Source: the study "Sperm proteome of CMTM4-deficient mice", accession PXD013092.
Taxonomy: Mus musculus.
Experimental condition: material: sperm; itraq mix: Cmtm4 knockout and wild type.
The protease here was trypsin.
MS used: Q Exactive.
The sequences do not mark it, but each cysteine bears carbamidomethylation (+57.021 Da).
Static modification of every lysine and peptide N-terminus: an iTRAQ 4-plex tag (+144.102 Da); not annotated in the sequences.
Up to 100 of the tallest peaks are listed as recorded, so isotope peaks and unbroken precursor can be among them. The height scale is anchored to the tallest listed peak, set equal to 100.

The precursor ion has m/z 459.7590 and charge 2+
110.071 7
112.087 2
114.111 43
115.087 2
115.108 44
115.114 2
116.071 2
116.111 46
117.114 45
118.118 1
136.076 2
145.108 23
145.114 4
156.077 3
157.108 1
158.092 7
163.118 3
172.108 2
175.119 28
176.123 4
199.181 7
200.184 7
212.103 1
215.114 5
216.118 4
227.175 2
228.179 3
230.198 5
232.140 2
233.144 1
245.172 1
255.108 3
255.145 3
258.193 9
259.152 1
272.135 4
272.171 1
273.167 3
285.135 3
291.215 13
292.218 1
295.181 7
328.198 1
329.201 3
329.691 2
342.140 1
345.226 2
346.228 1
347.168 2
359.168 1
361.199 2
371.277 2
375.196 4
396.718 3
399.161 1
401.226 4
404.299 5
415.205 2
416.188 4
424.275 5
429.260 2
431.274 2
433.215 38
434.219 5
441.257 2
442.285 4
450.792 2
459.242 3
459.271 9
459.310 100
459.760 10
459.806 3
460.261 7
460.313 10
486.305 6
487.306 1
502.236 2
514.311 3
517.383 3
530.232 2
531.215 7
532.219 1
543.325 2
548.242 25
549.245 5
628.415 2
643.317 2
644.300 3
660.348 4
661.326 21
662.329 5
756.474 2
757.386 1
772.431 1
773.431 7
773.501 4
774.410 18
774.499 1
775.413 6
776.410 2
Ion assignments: 175.119 -> y1 +R, 232.140 -> y2 +G, 433.215 -> y5 +GSG, 548.242 -> y6 +D, 661.326 -> y7 +L, 258.193 -> b1 +L, 371.277 -> b2 +L, 486.305 -> b3 +D, 543.325 -> b4 +G, 157.108 -> y1-H2O, 158.092 -> y1-NH3, 215.114 -> y2-NH3, 272.135 -> y3-NH3, 359.168 -> y4-NH3, 415.205 -> y5-H2O, 416.188 -> y5-NH3, 530.232 -> y6-H2O, 531.215 -> y6-NH3, 643.317 -> y7-H2O, 644.300 -> y7-NH3, 230.198 -> a1, 459.760 -> p²⁺, 112.087 -> imm R-NH3, 145.108 -> intact tag, 114.111 -> tag reporter, 115.108 -> tag reporter, 115.114 -> tag reporter, 116.111 -> tag reporter, 117.114 -> tag reporter, 118.118 -> tag reporter iso1, 176.123 -> y1 iso1, 434.219 -> y5 iso1, 460.261 -> p²⁺ iso1, 487.306 -> b3 iso1, 532.219 -> y6-NH3 iso1, 549.245 -> y6 iso1, 662.329 -> y7 iso1
Match: LLDGSGGR (0.70); alternatively LDLGSGGR (0.05); alternatively none of these (0.25)
The order of two neighbouring residues is in doubt.